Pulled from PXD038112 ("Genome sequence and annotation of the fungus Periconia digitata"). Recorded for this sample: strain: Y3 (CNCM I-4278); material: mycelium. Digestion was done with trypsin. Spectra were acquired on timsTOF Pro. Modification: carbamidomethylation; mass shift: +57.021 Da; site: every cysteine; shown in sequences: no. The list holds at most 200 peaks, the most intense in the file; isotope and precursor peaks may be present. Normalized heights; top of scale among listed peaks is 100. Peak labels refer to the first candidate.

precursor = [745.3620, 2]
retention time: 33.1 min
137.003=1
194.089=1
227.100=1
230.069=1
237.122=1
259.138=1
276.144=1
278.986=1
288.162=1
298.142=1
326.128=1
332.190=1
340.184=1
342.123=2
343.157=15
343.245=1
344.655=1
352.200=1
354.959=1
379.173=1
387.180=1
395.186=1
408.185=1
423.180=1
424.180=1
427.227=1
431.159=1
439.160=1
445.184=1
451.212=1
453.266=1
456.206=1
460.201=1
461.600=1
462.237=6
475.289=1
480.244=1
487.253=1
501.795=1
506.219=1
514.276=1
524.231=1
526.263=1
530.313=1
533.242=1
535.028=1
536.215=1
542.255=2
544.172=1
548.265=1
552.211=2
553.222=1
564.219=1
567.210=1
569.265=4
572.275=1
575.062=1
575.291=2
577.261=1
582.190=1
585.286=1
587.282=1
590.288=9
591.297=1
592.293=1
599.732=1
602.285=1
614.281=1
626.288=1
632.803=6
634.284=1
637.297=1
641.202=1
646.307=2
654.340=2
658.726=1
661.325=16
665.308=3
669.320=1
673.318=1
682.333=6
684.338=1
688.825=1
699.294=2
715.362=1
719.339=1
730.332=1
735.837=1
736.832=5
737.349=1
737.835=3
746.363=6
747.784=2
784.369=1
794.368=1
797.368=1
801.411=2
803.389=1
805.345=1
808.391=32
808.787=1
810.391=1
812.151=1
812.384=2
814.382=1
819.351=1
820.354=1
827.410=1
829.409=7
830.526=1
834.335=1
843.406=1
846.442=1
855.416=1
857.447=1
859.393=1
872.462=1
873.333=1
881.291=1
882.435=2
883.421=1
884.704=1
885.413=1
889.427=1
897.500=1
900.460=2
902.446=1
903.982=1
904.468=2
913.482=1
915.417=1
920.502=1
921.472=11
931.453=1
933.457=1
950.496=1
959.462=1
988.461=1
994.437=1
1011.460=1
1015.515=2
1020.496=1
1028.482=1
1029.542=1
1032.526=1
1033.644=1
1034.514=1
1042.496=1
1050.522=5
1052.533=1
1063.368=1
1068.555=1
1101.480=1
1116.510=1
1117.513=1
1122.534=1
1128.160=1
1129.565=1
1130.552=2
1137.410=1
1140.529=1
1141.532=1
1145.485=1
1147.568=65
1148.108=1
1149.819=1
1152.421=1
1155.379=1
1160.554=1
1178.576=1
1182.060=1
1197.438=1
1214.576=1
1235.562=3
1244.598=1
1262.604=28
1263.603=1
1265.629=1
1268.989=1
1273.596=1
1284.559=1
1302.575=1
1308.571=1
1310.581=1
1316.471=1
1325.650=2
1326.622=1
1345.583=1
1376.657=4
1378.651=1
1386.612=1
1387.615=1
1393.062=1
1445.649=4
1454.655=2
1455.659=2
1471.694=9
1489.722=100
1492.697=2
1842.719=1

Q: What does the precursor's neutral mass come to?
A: Taking the proton mass 1.00728 off the m/z and then multiplying by 2 gives 1488.709 Da.

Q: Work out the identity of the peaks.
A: y3 = 462.237, y4 = 590.288, y5 = 661.325, y6 = 808.391, y7 = 921.472, y8 = 1050.522, y9 = 1147.568, y10 = 1262.604, y11 = 1376.657, y11²⁺ = 688.825, b3 = 343.157, b5 = 569.265, b6 = 682.333, b7 = 829.409, b8 = 900.460, b9 = 1028.482, b10 = 1214.576, y4-H2O = 572.275, y7-NH3 = 904.468, y8-H2O = 1032.526, y9-H2O = 1129.565, y9-NH3 = 1130.552, y10-H2O = 1244.598, b3-NH3 = 326.128, b4-NH3 = 423.180, b6-NH3 = 665.308, b7-NH3 = 812.384, b8-H2O = 882.435, b8-NH3 = 883.421, b9-NH3 = 1011.460, a6 = 654.340, a7 = 801.411, precursor = 1489.722, internal PE = 227.100, internal PEL = 340.184, internal PELF = 487.253, b4-NH3+i = 424.180, y4+i = 591.297, y10+i = 1263.603

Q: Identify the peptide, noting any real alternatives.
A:
  LNDPELFAQWEK 99%

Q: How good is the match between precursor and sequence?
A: m/z (calc) = 745.3697; error = -10.4 ppm.

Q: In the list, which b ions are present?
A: b3, b5, b6, b7, b8, b9 and b10.